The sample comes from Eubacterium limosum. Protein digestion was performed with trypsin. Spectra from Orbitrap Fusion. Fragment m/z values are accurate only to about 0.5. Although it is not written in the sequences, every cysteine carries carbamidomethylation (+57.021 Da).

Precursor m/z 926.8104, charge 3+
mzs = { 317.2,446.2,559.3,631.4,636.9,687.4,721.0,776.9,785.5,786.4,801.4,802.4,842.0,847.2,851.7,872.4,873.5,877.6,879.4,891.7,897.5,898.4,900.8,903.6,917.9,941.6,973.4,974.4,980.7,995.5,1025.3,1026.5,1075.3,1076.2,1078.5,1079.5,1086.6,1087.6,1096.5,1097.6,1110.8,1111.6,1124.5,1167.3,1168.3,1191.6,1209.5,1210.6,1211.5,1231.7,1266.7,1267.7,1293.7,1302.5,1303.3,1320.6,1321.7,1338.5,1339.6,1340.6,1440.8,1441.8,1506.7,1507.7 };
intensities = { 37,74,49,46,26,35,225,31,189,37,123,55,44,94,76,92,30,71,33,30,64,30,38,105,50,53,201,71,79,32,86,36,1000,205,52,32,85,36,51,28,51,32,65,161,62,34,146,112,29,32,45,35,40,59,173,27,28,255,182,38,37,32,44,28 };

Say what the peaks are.
317.2 -> y3; 446.2 -> y4; 559.3 -> y5; 636.9 -> y11^2+; 687.4 -> y6; 721.0 -> y13^2+; 785.5 -> y14^2+; 801.4 -> y7; 802.4 -> y7 isotope; 842.0 -> y15^2+; 847.2 -> b15^2+; 872.4 -> y8; 873.5 -> y8 isotope; 877.6 -> y16^2+; 879.4 -> b8-H2O; 897.5 -> b8; 898.4 -> b8 isotope; 903.6 -> b16^2+; 941.6 -> y17^2+; 973.4 -> y9; 974.4 -> y9 isotope; 1025.3 -> b9; 1026.5 -> b9 isotope; 1078.5 -> b10-H2O; 1086.6 -> y10; 1087.6 -> y10 isotope; 1096.5 -> b10; 1097.6 -> b10 isotope; 1167.3 -> b21^2+; 1191.6 -> b11-H2O; 1209.5 -> b11; 1210.6 -> b11 isotope; 1231.7 -> b22^2+; 1293.7 -> b24-H2O^2+; 1320.6 -> b12-H2O; 1338.5 -> b12; 1339.6 -> b12 isotope; 1440.8 -> y13; 1441.8 -> y13 isotope; 1506.7 -> b14; 1507.7 -> b14 isotope

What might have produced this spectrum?
  ITYGDYAIQALEPAWITANQIEAAR (99%)

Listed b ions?
b8, b9, b10, b11, b12, b14, b15, b16, b21 and b22.

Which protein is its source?
Large ribosomal subunit protein uL16 (rplP, A0A0U3E602), residues 27 to 51.